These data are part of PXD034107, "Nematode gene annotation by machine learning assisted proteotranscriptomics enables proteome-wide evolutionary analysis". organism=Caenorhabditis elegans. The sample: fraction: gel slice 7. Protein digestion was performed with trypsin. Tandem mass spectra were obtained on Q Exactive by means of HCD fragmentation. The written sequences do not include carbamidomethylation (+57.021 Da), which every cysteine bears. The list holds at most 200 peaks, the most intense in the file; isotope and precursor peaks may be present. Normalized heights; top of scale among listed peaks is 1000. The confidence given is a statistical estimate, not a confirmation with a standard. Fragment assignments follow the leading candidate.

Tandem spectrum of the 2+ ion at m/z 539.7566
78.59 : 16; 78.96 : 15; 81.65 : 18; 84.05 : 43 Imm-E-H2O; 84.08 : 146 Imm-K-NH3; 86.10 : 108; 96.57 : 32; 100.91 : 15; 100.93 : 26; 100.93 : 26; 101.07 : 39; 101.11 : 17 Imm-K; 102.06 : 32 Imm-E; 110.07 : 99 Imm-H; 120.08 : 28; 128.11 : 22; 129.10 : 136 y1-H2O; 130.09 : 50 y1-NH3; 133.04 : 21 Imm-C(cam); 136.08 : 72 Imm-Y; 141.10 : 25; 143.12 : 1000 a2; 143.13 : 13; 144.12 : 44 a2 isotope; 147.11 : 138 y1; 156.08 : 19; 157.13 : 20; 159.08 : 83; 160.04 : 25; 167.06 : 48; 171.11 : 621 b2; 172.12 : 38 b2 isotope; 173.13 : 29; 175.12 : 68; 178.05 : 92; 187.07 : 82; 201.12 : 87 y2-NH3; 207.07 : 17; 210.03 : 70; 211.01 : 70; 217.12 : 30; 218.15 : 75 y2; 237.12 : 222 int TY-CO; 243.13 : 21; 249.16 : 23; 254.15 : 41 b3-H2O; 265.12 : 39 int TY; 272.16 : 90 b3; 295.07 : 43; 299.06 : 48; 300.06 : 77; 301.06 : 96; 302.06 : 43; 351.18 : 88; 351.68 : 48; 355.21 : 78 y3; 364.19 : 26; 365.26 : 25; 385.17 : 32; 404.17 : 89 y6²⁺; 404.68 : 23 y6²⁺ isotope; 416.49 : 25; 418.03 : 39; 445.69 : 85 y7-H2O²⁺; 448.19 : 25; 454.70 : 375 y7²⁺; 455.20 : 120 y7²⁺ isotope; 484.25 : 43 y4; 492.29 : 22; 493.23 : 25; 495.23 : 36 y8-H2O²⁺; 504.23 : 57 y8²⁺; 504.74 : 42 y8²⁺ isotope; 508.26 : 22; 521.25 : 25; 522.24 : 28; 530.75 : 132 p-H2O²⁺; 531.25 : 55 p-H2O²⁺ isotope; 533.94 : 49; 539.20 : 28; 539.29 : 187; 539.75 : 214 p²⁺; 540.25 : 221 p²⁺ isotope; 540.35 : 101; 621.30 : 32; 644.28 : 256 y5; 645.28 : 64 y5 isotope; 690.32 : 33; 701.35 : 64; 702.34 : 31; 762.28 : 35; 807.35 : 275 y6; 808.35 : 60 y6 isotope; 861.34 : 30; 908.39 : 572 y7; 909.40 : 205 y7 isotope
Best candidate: AVTYCEHAK - 99%
Monoisotopic mass: 1077.4913 Da; Precursor error: +6.8 ppm; Share of listed intensity explained: 71%; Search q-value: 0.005; Protein match: Histone H4 (his-1, P62784); Species: Caenorhabditis elegans; Neutral mass: 1077.499 Da